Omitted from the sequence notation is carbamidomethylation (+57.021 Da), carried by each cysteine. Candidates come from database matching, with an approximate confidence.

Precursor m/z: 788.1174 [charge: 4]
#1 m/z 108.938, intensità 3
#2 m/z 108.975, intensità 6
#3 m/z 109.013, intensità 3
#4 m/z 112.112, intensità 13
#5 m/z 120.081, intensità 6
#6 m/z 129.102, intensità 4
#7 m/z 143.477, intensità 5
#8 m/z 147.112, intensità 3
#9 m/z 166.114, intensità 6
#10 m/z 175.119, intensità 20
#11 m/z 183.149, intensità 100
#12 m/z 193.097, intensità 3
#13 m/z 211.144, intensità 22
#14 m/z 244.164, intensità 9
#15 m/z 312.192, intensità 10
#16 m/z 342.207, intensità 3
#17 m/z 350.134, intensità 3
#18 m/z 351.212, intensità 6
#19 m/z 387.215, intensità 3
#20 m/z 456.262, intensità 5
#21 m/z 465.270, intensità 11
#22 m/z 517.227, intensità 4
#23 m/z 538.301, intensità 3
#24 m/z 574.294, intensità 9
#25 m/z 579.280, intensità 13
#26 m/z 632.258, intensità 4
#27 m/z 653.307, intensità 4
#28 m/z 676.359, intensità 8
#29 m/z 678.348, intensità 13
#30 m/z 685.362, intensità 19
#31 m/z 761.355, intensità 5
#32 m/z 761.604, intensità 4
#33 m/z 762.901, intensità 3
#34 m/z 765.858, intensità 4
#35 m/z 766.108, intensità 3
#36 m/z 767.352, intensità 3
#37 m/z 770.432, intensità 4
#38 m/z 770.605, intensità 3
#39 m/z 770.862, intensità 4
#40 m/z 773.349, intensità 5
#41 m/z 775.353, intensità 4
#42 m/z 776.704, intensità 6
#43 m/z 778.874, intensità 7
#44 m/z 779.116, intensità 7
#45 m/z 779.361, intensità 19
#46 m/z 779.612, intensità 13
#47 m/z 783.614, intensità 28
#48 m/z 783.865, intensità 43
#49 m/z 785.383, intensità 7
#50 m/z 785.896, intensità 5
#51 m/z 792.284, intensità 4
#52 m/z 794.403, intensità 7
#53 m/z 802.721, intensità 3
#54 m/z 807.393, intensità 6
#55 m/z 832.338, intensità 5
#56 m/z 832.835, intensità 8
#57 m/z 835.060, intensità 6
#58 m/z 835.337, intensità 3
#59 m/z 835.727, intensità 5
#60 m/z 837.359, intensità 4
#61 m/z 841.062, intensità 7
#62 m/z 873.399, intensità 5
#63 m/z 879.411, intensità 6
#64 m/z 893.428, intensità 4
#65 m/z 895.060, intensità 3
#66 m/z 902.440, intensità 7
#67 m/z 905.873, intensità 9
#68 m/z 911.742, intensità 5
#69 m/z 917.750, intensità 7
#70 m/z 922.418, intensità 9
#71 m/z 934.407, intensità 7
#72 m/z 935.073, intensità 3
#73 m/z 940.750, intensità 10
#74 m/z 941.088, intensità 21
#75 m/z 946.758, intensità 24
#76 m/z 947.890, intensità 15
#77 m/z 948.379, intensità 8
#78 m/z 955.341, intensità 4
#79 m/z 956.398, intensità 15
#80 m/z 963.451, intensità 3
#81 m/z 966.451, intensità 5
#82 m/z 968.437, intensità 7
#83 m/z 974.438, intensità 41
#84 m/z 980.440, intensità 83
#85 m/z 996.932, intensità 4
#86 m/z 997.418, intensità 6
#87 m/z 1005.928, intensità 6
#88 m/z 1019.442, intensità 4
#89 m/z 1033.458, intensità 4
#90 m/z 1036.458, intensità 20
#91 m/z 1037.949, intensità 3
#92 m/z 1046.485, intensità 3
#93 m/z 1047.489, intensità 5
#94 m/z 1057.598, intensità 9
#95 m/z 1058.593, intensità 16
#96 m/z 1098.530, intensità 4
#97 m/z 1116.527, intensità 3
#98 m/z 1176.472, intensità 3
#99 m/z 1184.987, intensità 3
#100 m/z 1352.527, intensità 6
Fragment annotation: 175.119 -> y1, 166.114 -> y2(2+), 244.164 -> y3(2+), 351.212 -> y5(2+), 465.270 -> y7(2+), 685.362 -> y11(2+), 794.403 -> y13(2+), 902.440 -> y15(2+), 802.721 -> y20(3+), 841.062 -> y21(3+), 879.411 -> y22(3+), 917.750 -> y23(3+), 946.758 -> y24(3+), 980.440 -> y25(3+), 211.144 -> b2, 312.192 -> b3, 342.207 -> y5-H2O(2+), 456.262 -> y7-H2O(2+), 676.359 -> y11-H2O(2+), 893.428 -> y15-H2O(2+), 1116.527 -> y19-H2O(2+), 183.149 -> a2, 783.614 -> prec-H2O(4+), 783.865 -> prec-NH3(4+), 350.134 -> internal YAD
Putative peptide: [+26.0157]-ALTSDDDRPYADTDSMPEVDLDVDRRR
Confidence in the match: 0.85
Calculated monoisotopic mass: 3148.4367 Da | Precursor mass error: +1.2 ppm | Bond coverage: 14 of 26 | Protein match: Chromosome condensation protein dpy-27 (dpy-27, P48996) | Location: 8-34 | Protein's organism: Caenorhabditis elegans | Order taken from the database: A1-L2, R8-D12, T13-D14, S15-M16, P17-D20, L21-D22, V23-D24

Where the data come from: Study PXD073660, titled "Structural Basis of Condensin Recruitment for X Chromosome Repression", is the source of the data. This sample is of Caenorhabditis elegans origin. Conditions of this sample: treatment: BS3 cross-linking; dose: 0.5 mM BS3; extract: in-gel trypsin digest of cross-linked bands. For digestion, trypsin was used. The instrument used was Orbitrap Ascend.